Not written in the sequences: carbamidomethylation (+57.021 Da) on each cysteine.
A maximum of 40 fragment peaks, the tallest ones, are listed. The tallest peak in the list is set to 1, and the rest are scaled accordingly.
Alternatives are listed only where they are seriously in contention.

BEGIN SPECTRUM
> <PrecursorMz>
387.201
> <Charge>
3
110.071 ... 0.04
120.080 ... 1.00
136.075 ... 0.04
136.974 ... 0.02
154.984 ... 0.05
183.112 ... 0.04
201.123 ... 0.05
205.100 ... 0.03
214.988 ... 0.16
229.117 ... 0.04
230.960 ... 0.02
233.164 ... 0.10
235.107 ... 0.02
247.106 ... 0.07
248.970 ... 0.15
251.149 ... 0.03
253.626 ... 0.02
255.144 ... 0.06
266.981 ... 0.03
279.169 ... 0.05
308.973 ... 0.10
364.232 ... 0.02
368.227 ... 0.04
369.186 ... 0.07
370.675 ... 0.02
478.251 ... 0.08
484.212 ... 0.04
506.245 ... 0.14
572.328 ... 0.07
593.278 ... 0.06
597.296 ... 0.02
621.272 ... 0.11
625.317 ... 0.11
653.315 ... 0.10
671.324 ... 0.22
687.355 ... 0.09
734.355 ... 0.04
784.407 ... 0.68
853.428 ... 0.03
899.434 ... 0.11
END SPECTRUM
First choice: FLDPDRHFL 99%
Monoisotopic mass: 1158.5822 Da; Share of listed intensity explained: 62%; Bonds covered: 5 of 8; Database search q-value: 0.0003; Measured neutral mass: 1158.581 Da
Identified fragments: 279.169 = y2 | 572.328 = y4 | 687.355 = y5 | 784.407 = y6 | 899.434 = y7 | 233.164 = a2 | 201.123 = internal LD-CO | 229.117 = internal LD | 369.186 = internal PDR | 484.212 = internal DPDR | 506.245 = internal PDRH | 653.315 = internal PDRHF | 110.071 = H immonium | 120.080 = F immonium

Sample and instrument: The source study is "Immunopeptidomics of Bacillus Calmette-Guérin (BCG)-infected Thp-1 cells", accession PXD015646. Experimental condition: organism: Homo sapiens infected with Mycobacterium bovis BCG; strain: THP-1; material: macrophage-like cells (PMA-differentiated); treatment: infection with BCG-GFP; extract: HLA class I-bound peptides (W6/32 immunoprecipitation); fraction: pooled odd HPLC fractions. These are peptides measured without any protease digest. For these measurements the instrument was Orbitrap Fusion Lumos.